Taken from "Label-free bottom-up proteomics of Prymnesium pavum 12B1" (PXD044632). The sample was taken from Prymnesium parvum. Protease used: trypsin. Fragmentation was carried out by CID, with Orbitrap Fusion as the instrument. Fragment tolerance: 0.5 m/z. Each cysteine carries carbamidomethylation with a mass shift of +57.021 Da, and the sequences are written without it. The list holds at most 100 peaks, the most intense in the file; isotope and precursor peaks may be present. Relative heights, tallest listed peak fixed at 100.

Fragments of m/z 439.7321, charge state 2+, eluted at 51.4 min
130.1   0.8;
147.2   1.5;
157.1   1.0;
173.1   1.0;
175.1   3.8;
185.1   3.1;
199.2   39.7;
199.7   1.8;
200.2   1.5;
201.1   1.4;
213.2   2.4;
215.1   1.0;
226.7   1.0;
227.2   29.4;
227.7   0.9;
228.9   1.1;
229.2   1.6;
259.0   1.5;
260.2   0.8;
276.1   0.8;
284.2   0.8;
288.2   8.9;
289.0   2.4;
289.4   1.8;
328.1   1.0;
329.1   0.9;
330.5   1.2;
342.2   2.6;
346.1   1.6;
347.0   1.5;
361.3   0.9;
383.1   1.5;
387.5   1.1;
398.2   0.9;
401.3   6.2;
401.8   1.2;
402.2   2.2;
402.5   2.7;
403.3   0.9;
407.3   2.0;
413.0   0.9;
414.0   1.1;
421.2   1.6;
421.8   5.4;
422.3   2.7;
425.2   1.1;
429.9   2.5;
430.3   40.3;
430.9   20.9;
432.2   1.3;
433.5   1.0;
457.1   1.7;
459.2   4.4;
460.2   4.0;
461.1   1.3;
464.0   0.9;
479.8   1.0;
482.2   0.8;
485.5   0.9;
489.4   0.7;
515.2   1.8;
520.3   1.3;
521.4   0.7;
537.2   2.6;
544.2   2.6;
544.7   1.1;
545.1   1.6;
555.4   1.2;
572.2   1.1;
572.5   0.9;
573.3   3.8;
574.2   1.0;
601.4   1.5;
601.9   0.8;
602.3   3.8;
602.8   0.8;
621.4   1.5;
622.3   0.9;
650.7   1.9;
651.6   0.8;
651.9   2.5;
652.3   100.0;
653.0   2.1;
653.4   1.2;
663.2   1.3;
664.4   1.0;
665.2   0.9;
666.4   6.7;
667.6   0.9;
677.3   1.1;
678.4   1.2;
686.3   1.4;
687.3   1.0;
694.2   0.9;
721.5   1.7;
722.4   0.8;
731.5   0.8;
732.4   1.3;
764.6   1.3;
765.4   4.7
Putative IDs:
1) LIDDQFK | 85%
2) another sequence or form | 15%
Bond coverage: 4 of 6 | Protein match: Uncharacterized protein (AB1Y20_000007, A0AB34K992) | Order taken from the database: Q5-K7
What each peak is: 422.3 (y(3)) | 537.2 (y(4)) | 652.3 (y(5)) | 765.4 (y(6)) | 227.2 (b(2)) | 342.2 (b(3)) | 199.2 (a(2)) | 430.3 (precursor-H2O 2+)